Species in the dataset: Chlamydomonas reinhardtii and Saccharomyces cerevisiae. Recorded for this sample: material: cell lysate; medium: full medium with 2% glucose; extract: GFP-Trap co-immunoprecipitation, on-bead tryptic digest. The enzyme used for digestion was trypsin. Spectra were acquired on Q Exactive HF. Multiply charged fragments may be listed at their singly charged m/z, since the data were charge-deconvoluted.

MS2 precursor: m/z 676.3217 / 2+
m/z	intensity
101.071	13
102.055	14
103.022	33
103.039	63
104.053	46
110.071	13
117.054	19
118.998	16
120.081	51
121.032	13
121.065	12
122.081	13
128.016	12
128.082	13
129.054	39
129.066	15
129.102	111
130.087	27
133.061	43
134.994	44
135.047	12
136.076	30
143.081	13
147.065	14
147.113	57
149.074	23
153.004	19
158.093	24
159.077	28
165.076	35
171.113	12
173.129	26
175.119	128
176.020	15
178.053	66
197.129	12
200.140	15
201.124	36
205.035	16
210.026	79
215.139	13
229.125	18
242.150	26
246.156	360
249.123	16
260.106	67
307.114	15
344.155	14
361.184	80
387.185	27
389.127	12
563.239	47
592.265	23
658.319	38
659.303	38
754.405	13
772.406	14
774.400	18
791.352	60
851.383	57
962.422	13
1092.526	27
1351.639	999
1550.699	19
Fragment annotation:
imm Q 101.071
imm E 102.055
imm M 104.053
y1-H2O 129.102
y1-NH3 130.087
y1 147.113
y2-H2O 200.140
y2-NH3 201.124
b2 260.106
y9 851.383
y10-NH3 962.422
y11 1092.526
parent 1351.639
Suggested sequence: MQLQGEMSASAAK (confidence 90%)
Molecular formula: C54H94N16O20S2
Calculated monoisotopic mass: 1350.6272 Da
Cleavages seen: 3 of 12
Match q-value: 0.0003
Organism: Saccharomyces cerevisiae
Observed mass: 1350.629 Da
Residues whose order the peaks leave open: M1-Q2, L3-Q4, G5-A12